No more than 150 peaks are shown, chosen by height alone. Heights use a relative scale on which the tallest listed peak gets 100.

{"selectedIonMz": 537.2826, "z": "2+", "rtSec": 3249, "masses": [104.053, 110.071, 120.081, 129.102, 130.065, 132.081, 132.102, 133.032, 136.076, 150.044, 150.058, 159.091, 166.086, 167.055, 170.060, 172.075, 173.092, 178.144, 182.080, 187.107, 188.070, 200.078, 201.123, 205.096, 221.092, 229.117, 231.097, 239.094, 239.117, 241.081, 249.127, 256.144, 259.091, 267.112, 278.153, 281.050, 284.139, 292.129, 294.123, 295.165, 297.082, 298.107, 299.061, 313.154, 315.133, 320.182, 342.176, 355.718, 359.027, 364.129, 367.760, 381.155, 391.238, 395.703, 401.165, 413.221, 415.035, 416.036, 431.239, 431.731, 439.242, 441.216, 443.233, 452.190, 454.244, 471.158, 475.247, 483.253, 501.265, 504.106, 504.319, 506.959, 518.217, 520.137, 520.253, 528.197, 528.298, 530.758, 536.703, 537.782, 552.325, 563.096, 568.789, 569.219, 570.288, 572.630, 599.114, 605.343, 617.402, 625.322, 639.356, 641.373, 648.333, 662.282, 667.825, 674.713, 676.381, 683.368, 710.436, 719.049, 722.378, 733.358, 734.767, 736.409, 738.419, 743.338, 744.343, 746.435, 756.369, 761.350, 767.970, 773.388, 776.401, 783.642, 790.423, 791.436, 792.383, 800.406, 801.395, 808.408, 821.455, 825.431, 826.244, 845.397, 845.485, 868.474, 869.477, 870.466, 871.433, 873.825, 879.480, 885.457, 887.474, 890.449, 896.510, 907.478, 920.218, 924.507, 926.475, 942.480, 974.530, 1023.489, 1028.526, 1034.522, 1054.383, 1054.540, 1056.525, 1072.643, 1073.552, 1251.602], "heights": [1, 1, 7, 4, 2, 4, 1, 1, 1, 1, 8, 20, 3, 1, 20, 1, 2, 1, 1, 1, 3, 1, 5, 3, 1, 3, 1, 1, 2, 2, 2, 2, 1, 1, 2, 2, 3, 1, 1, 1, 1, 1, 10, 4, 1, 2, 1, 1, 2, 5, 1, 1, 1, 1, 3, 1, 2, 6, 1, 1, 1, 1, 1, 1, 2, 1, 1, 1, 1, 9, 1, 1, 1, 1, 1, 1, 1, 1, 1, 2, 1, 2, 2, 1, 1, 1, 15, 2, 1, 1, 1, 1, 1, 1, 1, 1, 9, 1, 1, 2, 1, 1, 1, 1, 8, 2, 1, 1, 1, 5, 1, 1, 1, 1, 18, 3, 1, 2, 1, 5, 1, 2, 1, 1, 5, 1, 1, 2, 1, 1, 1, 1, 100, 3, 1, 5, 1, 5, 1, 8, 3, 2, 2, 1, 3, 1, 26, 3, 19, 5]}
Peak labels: 150.058 [y1 +M], 249.127 [y2 +V], 605.343 [y5 +RIS], 676.381 [y6 +A], 790.423 [y7 +N], 887.474 [y8 +P], 284.139 [b2 +WP], 625.322 [b5 +NAR], 825.431 [b7 +IS], 413.221 [b7^2], 924.507 [b8 +V], 381.155 [b3-NH3], 452.190 [b4-NH3], 808.408 [b7-NH3], 907.478 [b8-NH3], 454.244 [b8-NH3^2], 256.144 [a2], 896.510 [a8], 1073.552 [parent], 187.107 [SV internal], 201.123 [IS internal], 439.242 [PNAR internal], 552.325 [PNARI internal], 639.356 [PNARIS internal], 104.053 [imm(M)], 159.091 [imm(W)]
Top candidate: WPNARISVM
Est. probability: 99%
Alternative assignments: none found
Modifications: none
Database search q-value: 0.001
Protein's organism: Homo sapiens
Observed mass: 1072.551 Da
Residues the ladder does not order: I6-S7
Likely co-fragmented peptide: VENNLILKM, charge 2, m/z 537.31; its peaks: 229.117 [b2], 278.153 [y2], 391.238 [y3], 504.319 [y4], 570.288 [b5], 617.402 [y5], 683.368 [b6], 845.485 [y7], 974.530 [y8]

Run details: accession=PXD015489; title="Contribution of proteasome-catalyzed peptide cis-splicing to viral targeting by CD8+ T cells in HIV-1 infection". The sample was taken from Homo sapiens. There was no protease digestion in this experiment. Spectra from Orbitrap Fusion Lumos.